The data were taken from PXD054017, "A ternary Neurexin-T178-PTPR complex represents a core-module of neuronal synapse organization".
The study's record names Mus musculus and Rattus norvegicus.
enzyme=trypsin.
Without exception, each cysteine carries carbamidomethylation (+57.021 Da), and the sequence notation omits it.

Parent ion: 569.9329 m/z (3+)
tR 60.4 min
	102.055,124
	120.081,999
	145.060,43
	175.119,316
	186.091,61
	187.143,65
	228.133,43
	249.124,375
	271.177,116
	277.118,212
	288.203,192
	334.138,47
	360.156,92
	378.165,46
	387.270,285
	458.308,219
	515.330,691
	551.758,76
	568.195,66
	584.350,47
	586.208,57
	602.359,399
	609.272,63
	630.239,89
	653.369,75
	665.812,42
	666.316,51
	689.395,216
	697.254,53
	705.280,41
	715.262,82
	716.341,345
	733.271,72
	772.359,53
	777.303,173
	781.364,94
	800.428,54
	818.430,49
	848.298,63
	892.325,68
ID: FETIDFDESSGAVLR with a sodium ion in place of a proton (+21.982 Da); the site is not settled, probability 90%
Precursor neutral mass: 1706.777 Da
Annotation: immonium E 102.055; immonium F 120.081; SG internal 145.060; y1 175.119; GAV internal 228.133; a2 249.124; y2-NH3 271.177; b2 277.118; y2 288.203; b3-H2O 360.156; b3 378.165; y3 387.270; y4 458.308; y5 515.330; y10^2 551.758; y6-H2O 584.350; y6 602.359; y11^2 609.272; y12^2 665.812; y12^2 iso1 666.316; y7 689.395; y13^2 716.341; y8-H2O 800.428; y8 818.430